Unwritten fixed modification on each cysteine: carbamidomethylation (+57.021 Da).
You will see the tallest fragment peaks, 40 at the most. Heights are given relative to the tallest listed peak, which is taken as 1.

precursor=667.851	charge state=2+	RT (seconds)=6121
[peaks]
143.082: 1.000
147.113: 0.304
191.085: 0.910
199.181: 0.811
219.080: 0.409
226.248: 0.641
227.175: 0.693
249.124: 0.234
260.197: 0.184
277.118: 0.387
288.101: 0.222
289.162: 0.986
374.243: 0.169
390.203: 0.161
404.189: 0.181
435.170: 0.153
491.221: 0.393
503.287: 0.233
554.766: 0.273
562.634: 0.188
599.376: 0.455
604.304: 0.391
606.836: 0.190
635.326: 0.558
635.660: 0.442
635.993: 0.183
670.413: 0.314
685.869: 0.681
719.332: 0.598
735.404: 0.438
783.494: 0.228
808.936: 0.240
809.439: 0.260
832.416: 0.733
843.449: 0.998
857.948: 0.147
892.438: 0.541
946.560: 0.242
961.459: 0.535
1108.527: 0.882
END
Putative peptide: LPS(+79.97)ILDILDQK, probability 0.55
Annotation: y(1) = 147.113; y(3) = 390.203; b(4) = 491.221; y(4) = 503.287; b(5) = 604.304; b(6) = 719.332; b(7) = 832.416

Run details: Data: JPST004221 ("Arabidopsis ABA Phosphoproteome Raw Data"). Source species: Arabidopsis thaliana. Recorded for this sample: strain: Col-0; genotype: wild type; material: root; treatment: abscisic acid (ABA); dose: 50 µM; time: 0 min; extract: phosphopeptide enrichment (HAMMOC). Digestion of the proteins employed trypsin. Instrument: Q Exactive (fragmentation by HCD).